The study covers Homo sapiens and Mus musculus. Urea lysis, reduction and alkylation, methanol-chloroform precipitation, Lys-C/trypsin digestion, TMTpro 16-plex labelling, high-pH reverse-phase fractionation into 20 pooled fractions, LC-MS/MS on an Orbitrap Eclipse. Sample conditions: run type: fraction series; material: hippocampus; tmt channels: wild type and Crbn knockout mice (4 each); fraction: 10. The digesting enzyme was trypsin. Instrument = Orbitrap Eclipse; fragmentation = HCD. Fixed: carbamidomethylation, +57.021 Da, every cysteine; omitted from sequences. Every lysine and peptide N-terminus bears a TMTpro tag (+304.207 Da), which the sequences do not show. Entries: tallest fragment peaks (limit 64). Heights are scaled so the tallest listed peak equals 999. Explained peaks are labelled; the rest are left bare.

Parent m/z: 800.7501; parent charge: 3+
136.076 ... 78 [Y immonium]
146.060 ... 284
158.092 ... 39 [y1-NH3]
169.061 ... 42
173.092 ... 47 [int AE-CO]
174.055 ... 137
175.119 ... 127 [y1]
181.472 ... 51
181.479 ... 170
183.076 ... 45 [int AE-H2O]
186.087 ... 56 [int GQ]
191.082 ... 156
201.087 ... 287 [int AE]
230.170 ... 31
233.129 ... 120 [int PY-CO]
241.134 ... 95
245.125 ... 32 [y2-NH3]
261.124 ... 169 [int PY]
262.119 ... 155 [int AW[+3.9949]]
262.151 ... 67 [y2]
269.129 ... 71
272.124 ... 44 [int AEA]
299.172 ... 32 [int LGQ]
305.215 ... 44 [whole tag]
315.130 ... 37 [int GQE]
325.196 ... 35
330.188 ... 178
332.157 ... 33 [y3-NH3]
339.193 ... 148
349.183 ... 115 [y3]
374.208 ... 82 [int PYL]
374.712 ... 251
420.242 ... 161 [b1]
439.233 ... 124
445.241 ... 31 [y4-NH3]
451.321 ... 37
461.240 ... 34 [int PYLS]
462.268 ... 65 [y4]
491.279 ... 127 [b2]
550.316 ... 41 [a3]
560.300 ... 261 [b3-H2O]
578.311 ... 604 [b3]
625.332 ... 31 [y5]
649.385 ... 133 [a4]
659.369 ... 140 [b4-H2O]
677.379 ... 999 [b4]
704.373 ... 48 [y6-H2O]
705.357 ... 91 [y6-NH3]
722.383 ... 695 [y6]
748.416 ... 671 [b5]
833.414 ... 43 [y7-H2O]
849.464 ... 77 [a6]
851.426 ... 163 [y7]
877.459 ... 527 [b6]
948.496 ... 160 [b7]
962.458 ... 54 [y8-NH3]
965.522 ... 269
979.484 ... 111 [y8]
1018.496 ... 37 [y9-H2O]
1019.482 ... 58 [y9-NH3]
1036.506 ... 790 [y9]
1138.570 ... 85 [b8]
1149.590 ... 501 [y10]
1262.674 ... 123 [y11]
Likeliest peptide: DASVAEAW[+3.9949]LLGQEPYLSSR
Assignment confidence: 0.90
Molecular formula: C100[13C]7H167N25[15N]2O35
Precursor mass error: -0.4 ppm
Share of listed intensity explained: 80%
Backbone bonds with an ion: 18 of 18
Neutral mass: 2399.228 Da